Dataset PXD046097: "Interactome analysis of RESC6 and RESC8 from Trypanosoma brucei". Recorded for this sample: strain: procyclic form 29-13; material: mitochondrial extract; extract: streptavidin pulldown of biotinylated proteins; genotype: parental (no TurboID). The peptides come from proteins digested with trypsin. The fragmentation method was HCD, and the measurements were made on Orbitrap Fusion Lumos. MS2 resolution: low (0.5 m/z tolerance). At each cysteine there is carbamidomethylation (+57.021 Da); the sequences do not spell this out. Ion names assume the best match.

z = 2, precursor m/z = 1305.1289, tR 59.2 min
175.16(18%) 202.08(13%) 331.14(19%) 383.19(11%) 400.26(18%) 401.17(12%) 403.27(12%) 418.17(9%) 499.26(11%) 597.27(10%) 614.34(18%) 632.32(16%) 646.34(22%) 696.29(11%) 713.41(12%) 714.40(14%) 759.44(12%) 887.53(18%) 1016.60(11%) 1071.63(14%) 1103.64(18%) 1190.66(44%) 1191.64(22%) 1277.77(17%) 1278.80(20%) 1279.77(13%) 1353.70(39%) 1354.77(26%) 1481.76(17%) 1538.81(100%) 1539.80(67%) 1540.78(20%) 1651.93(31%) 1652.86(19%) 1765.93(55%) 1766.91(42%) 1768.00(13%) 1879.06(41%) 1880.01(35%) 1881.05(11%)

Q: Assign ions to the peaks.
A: 175.16: y1 +R, 403.27: y3 +VE, 646.34: y5 +NE, 759.44: y6 +L, 887.53: y7 +Q, 1016.60: y8 +E, 1103.64: y9 +S, 1190.66: y10 +S, 1353.70: y11 +Y, 1481.76: y12 +Q, 1538.81: y13 +G, 1651.93: y14 +L, 1765.93: y15 +N, 1879.06: y16 +L, 202.08: b2 +SN, 331.14: b3 +E, 418.17: b4 +S, 632.32: b6 +VD, 1071.63: b10, 400.26: b4-H2O, 499.26: b5-H2O, 614.34: b6-H2O, 713.41: b7-H2O, 714.40: b7-NH3, 1191.64: y10 13C, 1354.77: y11 13C, 1539.80: y13 13C, 1652.86: y14 13C, 1766.91: y15 13C, 1880.01: y16 13C

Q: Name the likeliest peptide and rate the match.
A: {"SNESVDVLNLGQYSSEQLNEVER": "99%"}